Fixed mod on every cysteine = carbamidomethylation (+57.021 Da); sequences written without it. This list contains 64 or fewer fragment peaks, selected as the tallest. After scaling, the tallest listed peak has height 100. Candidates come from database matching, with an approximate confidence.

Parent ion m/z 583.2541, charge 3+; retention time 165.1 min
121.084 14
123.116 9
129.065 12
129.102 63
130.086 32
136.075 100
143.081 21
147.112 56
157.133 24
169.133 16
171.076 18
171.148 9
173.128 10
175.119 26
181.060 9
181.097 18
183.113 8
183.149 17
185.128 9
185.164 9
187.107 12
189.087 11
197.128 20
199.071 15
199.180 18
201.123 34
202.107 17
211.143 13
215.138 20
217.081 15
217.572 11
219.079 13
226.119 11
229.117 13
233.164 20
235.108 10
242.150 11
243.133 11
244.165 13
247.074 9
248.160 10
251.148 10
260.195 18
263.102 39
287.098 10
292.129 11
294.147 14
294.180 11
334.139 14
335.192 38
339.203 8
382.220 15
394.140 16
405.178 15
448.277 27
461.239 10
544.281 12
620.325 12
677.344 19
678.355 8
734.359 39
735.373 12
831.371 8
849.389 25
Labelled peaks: y1 +K 147.11; y2 +T 248.16; y3 +S 335.19; y4 +I 448.28; y6 +GD 620.33; y7 +G 677.34; y8 +G 734.36; y9 +D 849.39; b2 +AA 143.08; b4 +FD 405.18; y1-H2O 129.10; y1-NH3 130.09; y9-H2O 831.37; int DGGG 287.10; int AFD 334.14; int FDM 394.14
Best match: AAFDMFDTDGGGDISTK
Est. probability: 0.99
Explained intensity: 34% | Backbone bonds with an ion: 10 of 16 | Neutral mass: 1746.740 Da

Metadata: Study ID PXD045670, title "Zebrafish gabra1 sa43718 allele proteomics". This one is from Danio rerio. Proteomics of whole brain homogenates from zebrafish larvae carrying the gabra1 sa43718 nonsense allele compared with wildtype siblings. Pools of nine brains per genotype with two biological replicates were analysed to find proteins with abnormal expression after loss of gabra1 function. Sample conditions: material: whole brain homogenate. Proteolysis: trypsin. MS instrument: Q Exactive.